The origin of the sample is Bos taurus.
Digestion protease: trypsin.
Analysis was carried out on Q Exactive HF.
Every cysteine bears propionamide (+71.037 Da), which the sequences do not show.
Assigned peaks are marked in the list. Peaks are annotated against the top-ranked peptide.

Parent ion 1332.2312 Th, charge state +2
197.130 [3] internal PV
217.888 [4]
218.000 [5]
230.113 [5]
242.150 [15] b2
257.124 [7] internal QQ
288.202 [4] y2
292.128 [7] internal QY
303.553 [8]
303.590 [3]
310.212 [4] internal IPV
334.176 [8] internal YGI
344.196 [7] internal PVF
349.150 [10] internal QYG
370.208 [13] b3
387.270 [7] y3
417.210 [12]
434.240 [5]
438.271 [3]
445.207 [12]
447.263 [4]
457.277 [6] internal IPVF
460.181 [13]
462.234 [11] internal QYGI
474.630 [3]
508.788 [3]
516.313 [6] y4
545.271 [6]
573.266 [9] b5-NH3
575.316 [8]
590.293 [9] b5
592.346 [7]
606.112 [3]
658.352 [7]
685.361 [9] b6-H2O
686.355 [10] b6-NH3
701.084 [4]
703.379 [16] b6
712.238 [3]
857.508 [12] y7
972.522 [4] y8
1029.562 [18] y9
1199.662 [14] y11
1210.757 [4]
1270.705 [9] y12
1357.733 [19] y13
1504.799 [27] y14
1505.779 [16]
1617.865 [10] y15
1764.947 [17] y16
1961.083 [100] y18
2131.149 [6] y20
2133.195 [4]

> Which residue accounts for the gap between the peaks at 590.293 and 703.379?
A difference of 113.086 is observed; it matches leucine or isoleucine (L/I), residue mass 113.084.

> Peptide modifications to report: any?
No, none to report.

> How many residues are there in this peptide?
24 residues in total.

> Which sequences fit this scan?
LQQYGIPVFIFSAGIGDVLEEVIR
How sure: 99%

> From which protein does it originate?
5'-nucleotidase (NT5C3A, A0AAA9TWP9), residues 187 to 210.

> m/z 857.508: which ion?
m/z 857.508, ion y7, the last 7 residues (VLEEVIR), charge 1+.